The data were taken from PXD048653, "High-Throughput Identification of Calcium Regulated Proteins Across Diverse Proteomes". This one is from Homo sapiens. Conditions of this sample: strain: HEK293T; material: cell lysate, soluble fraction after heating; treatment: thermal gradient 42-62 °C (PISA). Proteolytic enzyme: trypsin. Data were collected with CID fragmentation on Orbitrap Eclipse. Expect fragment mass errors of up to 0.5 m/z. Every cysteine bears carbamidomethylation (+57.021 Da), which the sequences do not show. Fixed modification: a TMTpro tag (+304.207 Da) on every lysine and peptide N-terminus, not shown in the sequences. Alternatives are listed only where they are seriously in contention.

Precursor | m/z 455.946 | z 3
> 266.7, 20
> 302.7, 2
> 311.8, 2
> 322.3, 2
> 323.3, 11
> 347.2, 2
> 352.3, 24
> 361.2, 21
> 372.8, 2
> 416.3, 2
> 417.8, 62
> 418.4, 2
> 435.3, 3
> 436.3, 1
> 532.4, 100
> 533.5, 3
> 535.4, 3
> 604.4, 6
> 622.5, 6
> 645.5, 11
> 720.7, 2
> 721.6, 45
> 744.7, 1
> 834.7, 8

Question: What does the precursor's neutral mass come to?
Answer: Applying (m/z − 1.00728) × 3 yields 1364.816 Da.

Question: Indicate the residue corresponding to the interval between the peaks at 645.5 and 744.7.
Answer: The gap comes to 99.2. The residue that fits is valine (V), residue mass 99.1.

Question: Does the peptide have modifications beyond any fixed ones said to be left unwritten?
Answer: No, none to report.

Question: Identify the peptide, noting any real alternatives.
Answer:
  MVSVLPIFR (confidence 99%)

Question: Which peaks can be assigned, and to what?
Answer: 266.7 -> y4++, 323.3 -> y5++, 352.3 -> b4-H2O++, 361.2 -> b4++, 417.8 -> b5++, 435.3 -> y3, 532.4 -> y4, 533.5 -> y4 isotope, 535.4 -> b2, 604.4 -> b3-H2O, 622.5 -> b3, 645.5 -> y5, 721.6 -> b4, 744.7 -> y6, 834.7 -> b5

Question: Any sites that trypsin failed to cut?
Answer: No.